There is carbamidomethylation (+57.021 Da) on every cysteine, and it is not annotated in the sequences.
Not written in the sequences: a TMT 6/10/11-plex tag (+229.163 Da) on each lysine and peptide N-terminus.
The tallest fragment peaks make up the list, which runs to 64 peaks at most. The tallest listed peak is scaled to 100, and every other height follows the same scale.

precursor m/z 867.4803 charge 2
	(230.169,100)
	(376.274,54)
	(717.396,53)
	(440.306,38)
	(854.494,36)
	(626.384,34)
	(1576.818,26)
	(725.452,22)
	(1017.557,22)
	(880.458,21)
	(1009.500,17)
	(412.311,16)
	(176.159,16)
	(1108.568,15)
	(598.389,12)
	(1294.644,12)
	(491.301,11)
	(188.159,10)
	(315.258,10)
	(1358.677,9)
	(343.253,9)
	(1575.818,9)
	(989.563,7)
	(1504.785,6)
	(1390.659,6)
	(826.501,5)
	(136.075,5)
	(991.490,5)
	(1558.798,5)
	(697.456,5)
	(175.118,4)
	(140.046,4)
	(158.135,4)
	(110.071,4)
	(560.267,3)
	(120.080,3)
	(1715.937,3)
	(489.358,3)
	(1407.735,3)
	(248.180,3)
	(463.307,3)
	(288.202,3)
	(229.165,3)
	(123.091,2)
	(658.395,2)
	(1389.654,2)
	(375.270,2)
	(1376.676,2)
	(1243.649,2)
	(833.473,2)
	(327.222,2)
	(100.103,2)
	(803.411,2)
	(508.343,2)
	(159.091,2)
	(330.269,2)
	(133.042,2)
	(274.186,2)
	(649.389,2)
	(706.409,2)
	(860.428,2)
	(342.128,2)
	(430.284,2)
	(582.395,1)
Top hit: PLWVEYPEDK
Probability correct: 99%
Formula: C77[13C]8H126N14[15N]2O22 | Calculated monoisotopic mass: 1732.9442 Da | Matched intensity: 75% | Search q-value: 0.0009 | Organism: Nematostella vectensis | Neutral mass: 1732.946 Da
Identified fragments: 230.169 cleaved tag | 376.274 y1 | 717.396 y4 | 440.306 b2 | 854.494 b5 | 626.384 b3 | 725.452 b4 | 1017.557 b6 | 880.458 y5 | 1009.500 y6 | 412.311 a2 | 1108.568 y7 | 598.389 a3 | 1294.644 y8 | 491.301 y2 | 1358.677 b9 | 989.563 a6 | 826.501 a5 | 136.075 imm. Y | 991.490 y6-H2O | 697.456 a4 | 1407.735 y9 | 1243.649 b8 | 327.222 b1 | 159.091 imm. W | 342.128 internal-PED

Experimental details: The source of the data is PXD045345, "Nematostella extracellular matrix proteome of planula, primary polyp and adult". The sample was obtained from Nematostella vectensis. Recorded for this sample: material: decellularized mesoglea (extracellular matrix). For digestion, trypsin was used. Acquisition instrument: Q Exactive.